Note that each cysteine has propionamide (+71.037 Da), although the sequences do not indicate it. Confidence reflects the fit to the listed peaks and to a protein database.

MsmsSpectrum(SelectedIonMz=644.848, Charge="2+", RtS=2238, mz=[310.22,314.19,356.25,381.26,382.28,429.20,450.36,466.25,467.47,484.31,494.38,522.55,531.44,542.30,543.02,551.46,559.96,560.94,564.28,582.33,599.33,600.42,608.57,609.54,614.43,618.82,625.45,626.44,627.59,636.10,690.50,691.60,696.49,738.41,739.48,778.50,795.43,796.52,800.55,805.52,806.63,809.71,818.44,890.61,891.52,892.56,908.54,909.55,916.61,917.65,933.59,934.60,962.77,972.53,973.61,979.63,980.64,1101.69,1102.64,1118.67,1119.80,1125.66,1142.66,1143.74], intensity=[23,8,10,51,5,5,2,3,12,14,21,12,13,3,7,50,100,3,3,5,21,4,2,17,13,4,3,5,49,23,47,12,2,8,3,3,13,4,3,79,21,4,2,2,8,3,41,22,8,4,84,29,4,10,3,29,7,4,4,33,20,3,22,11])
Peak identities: 310.22 [y2+ +YK], 381.26 [y3+ +A], 494.38 [y4+ +I], 690.50 [y6+ +PV], 805.52 [y7+ +D], 933.59 [y8+ +Q], 467.47 [y8++], 531.44 [y9++ +Q], 1118.67 [y10+ +G], 559.96 [y10++], 609.54 [y11++ +V], 356.25 [b4+], 484.31 [b5+ +Q], 599.33 [b6+ +D], 696.49 [b7+ +P], 795.43 [b8+ +V], 908.54 [b9+ +I], 979.63 [b10+ +A], 1142.66 [b11+ +Y], 916.61 [y8-NH3+], 522.55 [y9-H2O++], 1101.69 [y10-NH3+], 466.25 [b5-H2O+], 582.33 [b6-NH3+], 778.50 [b8-NH3+], 890.61 [b9-H2O+], 891.52 [b9-NH3+], 1125.66 [b11-NH3+], 636.10 [prec-H2O++], 382.28 [y3+ iso1], 600.42 [b6+ iso1], 691.60 [y6+ iso1], 796.52 [b8+ iso1], 806.63 [y7+ iso1], 892.56 [b9-NH3+ iso1], 909.55 [b9+ iso1], 917.65 [y8-NH3+ iso1], 934.60 [y8+ iso1], 980.64 [b10+ iso1], 1119.80 [y10+ iso1], 1143.74 [b11+ iso1]
Candidate: AVGQQDPVIAYK (confidence 0.99)
Modifications: none | Molecular formula: C58H93N15O18 | Calculated monoisotopic mass: 1287.6823 Da | Taxon: Clostridioides difficile | Precursor neutral mass: 1287.681 Da

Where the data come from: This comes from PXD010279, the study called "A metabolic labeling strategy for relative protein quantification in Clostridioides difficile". Species sampled: Clostridioides difficile 630. Sample details: strain: 630Δerm; material: cells; extract: cytosolic protein fraction; medium: brain heart infusion (BHI) complex medium; time: late exponential phase; internal standard: 15N-labelled cells grown on 15N-CDCM. Proteins were subjected to digestion with trypsin. Instrument: LTQ Orbitrap Velos; fragmentation: CID. Fragments were measured at unit resolution, so match them within 0.5 m/z.